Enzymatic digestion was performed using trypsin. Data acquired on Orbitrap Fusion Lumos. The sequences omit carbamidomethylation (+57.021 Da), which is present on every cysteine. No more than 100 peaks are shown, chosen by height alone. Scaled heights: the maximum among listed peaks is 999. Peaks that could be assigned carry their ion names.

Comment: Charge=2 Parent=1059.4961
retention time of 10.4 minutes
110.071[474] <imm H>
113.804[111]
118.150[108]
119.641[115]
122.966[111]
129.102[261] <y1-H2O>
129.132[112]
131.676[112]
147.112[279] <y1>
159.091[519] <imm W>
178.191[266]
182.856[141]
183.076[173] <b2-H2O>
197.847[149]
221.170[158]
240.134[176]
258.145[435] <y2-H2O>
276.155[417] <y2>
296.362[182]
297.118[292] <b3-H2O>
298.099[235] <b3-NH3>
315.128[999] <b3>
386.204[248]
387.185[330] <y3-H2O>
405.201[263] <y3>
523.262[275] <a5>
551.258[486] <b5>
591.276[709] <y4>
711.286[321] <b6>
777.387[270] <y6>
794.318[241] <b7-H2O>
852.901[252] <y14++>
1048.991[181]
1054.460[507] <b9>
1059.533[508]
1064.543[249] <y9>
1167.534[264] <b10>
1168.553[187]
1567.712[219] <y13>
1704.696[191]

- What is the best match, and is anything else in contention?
  EANVHCTLELSSSVWEEK
Chance of being right: 0.99